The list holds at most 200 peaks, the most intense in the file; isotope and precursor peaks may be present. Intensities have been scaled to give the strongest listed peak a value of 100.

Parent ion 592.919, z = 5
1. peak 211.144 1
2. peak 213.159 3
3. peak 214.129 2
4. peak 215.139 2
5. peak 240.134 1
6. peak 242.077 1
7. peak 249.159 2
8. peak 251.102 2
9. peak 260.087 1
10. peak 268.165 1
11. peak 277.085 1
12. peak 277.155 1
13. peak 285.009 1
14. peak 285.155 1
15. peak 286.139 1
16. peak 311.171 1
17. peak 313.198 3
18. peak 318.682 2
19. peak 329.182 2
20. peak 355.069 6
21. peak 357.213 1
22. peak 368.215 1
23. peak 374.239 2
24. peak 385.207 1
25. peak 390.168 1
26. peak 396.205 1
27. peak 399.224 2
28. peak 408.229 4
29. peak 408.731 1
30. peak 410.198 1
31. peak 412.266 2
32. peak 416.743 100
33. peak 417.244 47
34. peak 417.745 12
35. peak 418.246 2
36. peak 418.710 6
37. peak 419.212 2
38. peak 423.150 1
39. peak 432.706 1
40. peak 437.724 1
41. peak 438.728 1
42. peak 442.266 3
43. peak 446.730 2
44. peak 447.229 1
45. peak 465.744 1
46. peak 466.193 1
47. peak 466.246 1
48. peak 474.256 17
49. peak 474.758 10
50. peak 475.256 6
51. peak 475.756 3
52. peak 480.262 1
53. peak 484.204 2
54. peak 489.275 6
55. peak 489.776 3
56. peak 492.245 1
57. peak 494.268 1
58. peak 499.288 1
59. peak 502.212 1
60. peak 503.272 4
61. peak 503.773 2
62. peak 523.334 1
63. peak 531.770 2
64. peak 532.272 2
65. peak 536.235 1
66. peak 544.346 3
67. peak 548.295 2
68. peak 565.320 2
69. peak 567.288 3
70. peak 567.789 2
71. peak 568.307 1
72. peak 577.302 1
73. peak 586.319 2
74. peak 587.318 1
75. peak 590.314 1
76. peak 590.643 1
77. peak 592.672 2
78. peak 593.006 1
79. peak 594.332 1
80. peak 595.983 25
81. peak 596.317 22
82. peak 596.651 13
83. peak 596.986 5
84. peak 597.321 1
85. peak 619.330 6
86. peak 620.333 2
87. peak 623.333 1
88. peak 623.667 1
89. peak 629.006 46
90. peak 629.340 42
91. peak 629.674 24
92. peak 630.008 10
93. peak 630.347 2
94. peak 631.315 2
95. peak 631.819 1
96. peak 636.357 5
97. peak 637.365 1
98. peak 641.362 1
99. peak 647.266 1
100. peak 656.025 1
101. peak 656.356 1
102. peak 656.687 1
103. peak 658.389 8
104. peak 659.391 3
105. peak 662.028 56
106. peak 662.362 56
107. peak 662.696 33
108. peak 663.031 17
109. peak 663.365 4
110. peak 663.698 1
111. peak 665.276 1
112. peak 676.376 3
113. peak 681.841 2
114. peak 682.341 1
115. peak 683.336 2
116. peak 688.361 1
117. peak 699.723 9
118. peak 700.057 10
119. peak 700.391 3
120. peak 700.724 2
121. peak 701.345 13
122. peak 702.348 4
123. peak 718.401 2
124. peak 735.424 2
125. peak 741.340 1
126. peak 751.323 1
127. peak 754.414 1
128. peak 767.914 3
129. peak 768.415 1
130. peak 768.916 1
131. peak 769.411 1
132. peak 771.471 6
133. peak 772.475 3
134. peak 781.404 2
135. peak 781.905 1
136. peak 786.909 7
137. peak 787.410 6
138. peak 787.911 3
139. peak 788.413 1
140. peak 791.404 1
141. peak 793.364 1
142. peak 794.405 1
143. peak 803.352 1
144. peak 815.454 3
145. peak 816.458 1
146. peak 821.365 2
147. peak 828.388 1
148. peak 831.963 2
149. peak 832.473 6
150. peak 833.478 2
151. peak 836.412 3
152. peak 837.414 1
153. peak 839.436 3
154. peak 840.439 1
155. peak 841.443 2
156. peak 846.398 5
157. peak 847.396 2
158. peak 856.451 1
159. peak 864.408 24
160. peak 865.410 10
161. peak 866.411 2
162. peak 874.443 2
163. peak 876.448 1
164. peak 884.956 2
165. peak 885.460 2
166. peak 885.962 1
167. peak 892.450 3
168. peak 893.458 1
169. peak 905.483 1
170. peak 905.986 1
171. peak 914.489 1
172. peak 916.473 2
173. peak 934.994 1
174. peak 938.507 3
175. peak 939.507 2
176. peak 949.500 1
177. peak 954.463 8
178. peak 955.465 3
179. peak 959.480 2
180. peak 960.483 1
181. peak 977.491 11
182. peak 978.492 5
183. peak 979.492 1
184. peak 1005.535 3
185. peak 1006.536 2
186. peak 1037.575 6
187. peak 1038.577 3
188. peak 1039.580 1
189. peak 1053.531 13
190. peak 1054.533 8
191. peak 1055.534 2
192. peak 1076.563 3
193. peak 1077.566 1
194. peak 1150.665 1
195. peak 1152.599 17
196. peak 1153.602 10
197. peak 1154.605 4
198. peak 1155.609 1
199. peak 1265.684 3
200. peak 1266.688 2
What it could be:
1. AKELGSDYIVVGRPITQADDPVAAYRR [99%]
Mods: none
Molecular formula: C130H210N38O41
Backbone bonds with an ion: 19 of 26
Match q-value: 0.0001
Stretches of unproven order: A1-E3, G12-R13, P14-I15, A24-R27
Ions assigned: 565.320 y4, 636.357 y5, 318.682 y5^2, 735.424 y6, 368.215 y6^2, 832.473 y7, 416.743 y7^2, 474.256 y8^2, 531.770 y9^2, 567.288 y10^2, 631.315 y11^2, 681.841 y12^2, 786.909 y14^2, 595.983 y16^3, 629.006 y17^3, 662.028 y18^3, 699.723 y19^3, 329.182 b3, 442.266 b4, 499.288 b5, 586.319 b6, 701.345 b7, 864.408 b8, 432.706 b8^2, 977.491 b9, 1076.563 b10, 548.295 y4-NH3, 619.330 y5-NH3, 718.401 y6-NH3, 815.454 y7-NH3, 408.229 y7-NH3^2, 465.744 y8-NH3^2, 856.451 y15-NH3^2, 884.956 y16-NH3^2, 311.171 b3-H2O, 568.307 b6-H2O, 683.336 b7-H2O, 846.398 b8-H2O, 959.480 b9-H2O, 905.986 b17-NH3^2, 836.412 a8, 949.500 a9, 211.144 internal PI, 213.159 internal IV, 214.129 internal GR, 215.139 internal IT, 242.077 internal GSD-H2O, 249.159 internal YI-CO, 260.087 internal GSD, 268.165 internal PVA, 277.155 internal YI, 313.198 internal VGR, 412.266 internal VVGR, 423.150 internal GSDY, 408.731 y7-NH3^2+i, 417.244 y7^2+i, 417.745 y7^2+2i, 418.246 y7^2+3i, 474.758 y8^2+i, 475.256 y8^2+2i, 475.756 y8^2+3i, 532.272 y9^2+i, 567.789 y10^2+i, 587.318 b6+i, 596.317 y16^3+i, 596.651 y16^3+2i, 596.986 y16^3+3i, 620.333 y5-NH3+i, 629.340 y17^3+i, 629.674 y17^3+2i, 630.008 y17^3+3i, 631.819 y11^2+i, 637.365 y5+i, 662.362 y18^3+i, 662.696 y18^3+2i, 663.031 y18^3+3i, 682.341 y12^2+i, 700.057 y19^3+i, 700.391 y19^3+2i, 700.724 y19^3+3i, 702.348 b7+i, 787.410 y14^2+i, 787.911 y14^2+2i, 788.413 y14^2+3i, 816.458 y7-NH3+i, 833.478 y7+i, 837.414 a8+i, 847.396 b8-H2O+i, 865.410 b8+i, 866.411 b8+2i, 885.460 y16-NH3^2+i, 885.962 y16-NH3^2+2i, 960.483 b9-H2O+i, 978.492 b9+i, 979.492 b9+2i, 1077.566 b10+i

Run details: The sample was taken from Roseburia intestinalis L1-82. Experimental condition: strain: L1-82; genome: PRJNA30005; medium: YCFA with 0.5% glucose; time: mid-exponential phase. The peptides result from digestion with trypsin. Mass spectrometer Q Exactive, fragmentation HCD.